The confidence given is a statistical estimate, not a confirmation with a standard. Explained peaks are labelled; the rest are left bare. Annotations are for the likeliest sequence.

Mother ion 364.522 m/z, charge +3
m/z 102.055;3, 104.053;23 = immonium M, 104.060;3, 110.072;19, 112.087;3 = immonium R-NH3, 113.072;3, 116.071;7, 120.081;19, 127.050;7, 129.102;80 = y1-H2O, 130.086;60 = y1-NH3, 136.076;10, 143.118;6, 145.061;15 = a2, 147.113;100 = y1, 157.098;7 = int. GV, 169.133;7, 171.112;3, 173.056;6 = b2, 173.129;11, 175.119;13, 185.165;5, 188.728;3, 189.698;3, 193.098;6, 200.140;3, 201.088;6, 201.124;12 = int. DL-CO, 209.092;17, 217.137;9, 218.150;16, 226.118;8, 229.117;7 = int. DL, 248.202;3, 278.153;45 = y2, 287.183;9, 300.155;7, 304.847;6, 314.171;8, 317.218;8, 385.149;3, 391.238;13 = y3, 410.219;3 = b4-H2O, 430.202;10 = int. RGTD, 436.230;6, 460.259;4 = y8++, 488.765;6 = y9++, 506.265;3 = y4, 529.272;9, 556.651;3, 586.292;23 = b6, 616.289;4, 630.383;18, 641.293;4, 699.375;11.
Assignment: DGVRGTDLMK - confident
PTMs: none
Matched intensity: 60%
Cleavages seen: 6 of 9
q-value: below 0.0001
From protein: tRNA uridine 5-carboxymethylaminomethyl modification enzyme MnmG (mnmG, P25812)
Location: 505-514
Stretches of unproven order: V3-T6

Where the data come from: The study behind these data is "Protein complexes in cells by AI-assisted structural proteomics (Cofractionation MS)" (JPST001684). The analysed material came from Bacillus subtilis subsp. subtilis str. 168. Conditions of this sample: strain: 168. Protease used: trypsin. The instrument in this experiment was Q Exactive.